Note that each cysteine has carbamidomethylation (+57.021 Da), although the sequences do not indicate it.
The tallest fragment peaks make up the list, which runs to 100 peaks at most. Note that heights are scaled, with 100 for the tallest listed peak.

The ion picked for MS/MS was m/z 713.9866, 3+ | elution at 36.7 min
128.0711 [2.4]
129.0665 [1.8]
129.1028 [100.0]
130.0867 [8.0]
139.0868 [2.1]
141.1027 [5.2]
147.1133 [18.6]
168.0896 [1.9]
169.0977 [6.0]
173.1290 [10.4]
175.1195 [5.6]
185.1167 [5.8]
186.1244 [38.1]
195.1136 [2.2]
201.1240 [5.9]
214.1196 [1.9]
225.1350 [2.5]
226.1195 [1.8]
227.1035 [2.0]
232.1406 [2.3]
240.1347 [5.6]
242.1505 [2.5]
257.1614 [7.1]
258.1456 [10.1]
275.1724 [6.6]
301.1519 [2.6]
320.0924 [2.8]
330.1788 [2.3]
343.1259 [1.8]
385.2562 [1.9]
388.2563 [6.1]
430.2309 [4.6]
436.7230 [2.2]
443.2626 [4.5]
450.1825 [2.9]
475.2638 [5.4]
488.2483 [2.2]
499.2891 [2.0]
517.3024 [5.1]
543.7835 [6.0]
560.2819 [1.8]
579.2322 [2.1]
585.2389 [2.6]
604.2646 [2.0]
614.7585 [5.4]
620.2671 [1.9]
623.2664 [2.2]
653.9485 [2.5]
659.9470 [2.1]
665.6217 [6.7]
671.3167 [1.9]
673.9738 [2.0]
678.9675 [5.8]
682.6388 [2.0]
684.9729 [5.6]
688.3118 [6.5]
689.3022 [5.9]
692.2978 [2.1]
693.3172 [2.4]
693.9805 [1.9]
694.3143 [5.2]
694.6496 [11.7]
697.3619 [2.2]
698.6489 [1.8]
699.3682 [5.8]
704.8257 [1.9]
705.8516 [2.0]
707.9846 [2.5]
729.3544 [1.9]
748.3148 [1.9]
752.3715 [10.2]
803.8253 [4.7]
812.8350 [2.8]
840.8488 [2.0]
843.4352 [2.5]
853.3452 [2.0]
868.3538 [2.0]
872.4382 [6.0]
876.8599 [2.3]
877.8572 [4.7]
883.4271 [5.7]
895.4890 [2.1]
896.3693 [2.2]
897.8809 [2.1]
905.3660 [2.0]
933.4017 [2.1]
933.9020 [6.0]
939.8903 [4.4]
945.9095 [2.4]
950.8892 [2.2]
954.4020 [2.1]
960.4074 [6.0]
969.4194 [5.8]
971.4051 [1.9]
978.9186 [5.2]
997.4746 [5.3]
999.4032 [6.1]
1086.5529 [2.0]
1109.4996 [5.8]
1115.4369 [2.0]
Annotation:
y1 +K 147.11
y2 +Q 275.17
y3 +L 388.26
y4 +E 517.30
y7 +PEE 872.44
y7++ 436.72
b2 +GK 186.12
b4 +GS 330.18
b5 +L 443.26
b10 843.44
b12 +KD 1086.55
b12++ 543.78
b18++ 933.40
y1-H2O 129.10
y1-NH3 130.09
y2-H2O 257.16
y2-NH3 258.15
y4-H2O 499.29
b2-NH3 169.10
b3-H2O 225.14
b3-NH3 226.12
b8-H2O 697.36
precursor-H2O+++ 707.98
Candidate sequences:
  GKGSLGSQGAKDEPEEELQK with an iron(III) ion in place of three protons (+52.911 Da) (unlocalised), probability 0.90
Measured neutral mass: 2138.938 Da

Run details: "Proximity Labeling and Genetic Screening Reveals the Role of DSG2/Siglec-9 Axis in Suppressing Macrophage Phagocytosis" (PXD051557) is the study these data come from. The sample under study is from Homo sapiens. Enzyme used for proteolysis: trypsin. Fragmentation by HCD; spectra measured on Q Exactive.